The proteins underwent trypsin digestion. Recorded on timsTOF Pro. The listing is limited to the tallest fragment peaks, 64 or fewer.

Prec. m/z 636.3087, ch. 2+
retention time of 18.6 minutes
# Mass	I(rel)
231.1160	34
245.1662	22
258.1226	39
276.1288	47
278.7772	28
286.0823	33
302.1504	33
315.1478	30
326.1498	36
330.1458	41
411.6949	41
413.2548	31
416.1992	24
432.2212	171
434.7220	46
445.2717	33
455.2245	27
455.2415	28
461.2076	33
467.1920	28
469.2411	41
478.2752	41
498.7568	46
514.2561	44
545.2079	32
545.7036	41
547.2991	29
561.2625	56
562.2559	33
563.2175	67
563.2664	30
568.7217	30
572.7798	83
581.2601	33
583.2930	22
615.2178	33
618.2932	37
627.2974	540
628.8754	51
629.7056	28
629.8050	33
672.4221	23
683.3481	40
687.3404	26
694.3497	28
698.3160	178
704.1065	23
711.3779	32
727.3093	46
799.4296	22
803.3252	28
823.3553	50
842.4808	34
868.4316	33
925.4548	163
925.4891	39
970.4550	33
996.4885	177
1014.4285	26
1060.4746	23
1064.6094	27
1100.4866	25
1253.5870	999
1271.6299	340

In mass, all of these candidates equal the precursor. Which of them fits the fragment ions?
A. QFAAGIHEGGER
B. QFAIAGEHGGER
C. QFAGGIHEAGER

The answer is QFAGGIHEAGER, option C. Matching b and y ions: 3 for A, 3 for B and 9 for C.

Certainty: 99%
Fragment ions: [(627.2974, "precursor-H2O++"), (698.3160, "y6"), (996.4885, "y10"), (432.2212, "y4"), (925.4548, "y9"), (561.2625, "y5"), (276.1288, "b2"), (434.7220, "y8++"), (330.1458, "b3-NH3"), (411.6949, "b8-H2O++"), (258.1226, "b2-H2O"), (461.2076, "b5"), (868.4316, "y8"), (563.2664, "y11-H2O++")]